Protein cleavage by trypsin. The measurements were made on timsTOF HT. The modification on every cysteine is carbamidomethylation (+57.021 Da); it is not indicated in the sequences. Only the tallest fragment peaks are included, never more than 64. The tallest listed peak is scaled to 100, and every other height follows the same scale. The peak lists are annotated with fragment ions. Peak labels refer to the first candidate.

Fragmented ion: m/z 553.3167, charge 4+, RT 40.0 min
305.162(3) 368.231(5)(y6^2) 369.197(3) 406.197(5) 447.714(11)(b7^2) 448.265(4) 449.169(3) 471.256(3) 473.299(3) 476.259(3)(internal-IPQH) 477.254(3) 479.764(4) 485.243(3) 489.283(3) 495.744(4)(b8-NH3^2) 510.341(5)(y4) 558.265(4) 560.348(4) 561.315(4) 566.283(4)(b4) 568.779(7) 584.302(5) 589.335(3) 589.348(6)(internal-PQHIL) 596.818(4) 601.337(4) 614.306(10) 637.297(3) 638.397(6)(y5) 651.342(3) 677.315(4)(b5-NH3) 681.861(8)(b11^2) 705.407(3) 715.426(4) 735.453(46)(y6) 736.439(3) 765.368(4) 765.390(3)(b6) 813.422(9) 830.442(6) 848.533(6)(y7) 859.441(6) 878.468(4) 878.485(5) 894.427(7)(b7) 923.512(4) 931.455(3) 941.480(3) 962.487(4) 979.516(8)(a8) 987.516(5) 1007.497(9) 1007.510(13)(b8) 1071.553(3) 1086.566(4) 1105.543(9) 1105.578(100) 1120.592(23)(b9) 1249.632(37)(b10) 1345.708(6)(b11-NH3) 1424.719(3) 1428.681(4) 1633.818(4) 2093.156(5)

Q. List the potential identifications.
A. KYHHQAEILEIIPQHILK 0.99

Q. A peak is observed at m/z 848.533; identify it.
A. The peak at m/z 848.533 belongs to y7, i.e. the last 7 residues (IPQHILK), charge 1+.